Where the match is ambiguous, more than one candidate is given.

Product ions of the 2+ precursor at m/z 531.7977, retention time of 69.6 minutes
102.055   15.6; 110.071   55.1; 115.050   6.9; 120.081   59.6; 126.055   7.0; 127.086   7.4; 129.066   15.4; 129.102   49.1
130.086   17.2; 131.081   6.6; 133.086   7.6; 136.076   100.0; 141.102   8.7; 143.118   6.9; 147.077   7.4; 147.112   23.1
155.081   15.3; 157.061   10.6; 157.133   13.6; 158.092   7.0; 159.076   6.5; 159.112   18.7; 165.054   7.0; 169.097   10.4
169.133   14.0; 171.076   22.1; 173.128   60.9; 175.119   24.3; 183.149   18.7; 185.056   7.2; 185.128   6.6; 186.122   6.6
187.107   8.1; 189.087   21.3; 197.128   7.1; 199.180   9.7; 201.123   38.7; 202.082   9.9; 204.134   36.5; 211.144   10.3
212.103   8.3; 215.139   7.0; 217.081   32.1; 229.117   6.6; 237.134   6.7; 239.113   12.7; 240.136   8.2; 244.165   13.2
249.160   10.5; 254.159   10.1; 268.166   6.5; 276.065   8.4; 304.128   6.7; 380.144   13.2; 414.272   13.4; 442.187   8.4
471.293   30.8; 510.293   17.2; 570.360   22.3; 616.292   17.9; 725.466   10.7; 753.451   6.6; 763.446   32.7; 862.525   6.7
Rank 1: TDYLVGPIGK
Probability: 0.99
Modified residues: none | Theoretical neutral mass: 1061.5757 Da | Share of listed intensity explained: 35% | Protein: Glutathione S-transferase F9 (GSTF9, O80852) | Residues: 172-181 | Peptide ends: one end was not made by the enzyme
Peak labels:
102.055   15.6 ?; 110.071   55.1 ?; 115.050   6.9 ?; 120.081   59.6 ?; 126.055   7.0 ?; 127.086   7.4 ?; 129.066   15.4 ?; 129.102   49.1 y(1)-H2O
130.086   17.2 y(1)-NH3; 131.081   6.6 ?; 133.086   7.6 ?; 136.076   100.0 Y immonium; 141.102   8.7 ?; 143.118   6.9 ?; 147.077   7.4 ?; 147.112   23.1 y(1)
155.081   15.3 ?; 157.061   10.6 ?; 157.133   13.6 ?; 158.092   7.0 ?; 159.076   6.5 ?; 159.112   18.7 ?; 165.054   7.0 ?; 169.097   10.4 ?
169.133   14.0 ?; 171.076   22.1 ?; 173.128   60.9 ?; 175.119   24.3 ?; 183.149   18.7 ?; 185.056   7.2 ?; 185.128   6.6 ?; 186.122   6.6 y(2)-H2O
187.107   8.1 y(2)-NH3; 189.087   21.3 a(2); 197.128   7.1 ?; 199.180   9.7 ?; 201.123   38.7 ?; 202.082   9.9 ?; 204.134   36.5 y(2); 211.144   10.3 ?
212.103   8.3 ?; 215.139   7.0 ?; 217.081   32.1 b(2); 229.117   6.6 ?; 237.134   6.7 ?; 239.113   12.7 ?; 240.136   8.2 ?; 244.165   13.2 ?
249.160   10.5 ?; 254.159   10.1 ?; 268.166   6.5 int GPI; 276.065   8.4 ?; 304.128   6.7 ?; 380.144   13.2 b(3); 414.272   13.4 y(4); 442.187   8.4 ?
471.293   30.8 y(5); 510.293   17.2 ?; 570.360   22.3 y(6); 616.292   17.9 ?; 725.466   10.7 ?; 753.451   6.6 ?; 763.446   32.7 ?; 862.525   6.7 ?

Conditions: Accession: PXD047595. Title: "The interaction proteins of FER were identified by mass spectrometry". Organism of origin: Arabidopsis thaliana. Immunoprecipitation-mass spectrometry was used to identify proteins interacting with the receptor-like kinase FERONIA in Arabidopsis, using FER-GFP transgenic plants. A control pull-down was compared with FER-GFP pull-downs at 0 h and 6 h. Sample details: genotype: FER-GFP transgenic; treatment: FER-GFP pull-down. Cleavage enzyme: trypsin. Acquired on Q Exactive Plus with HCD.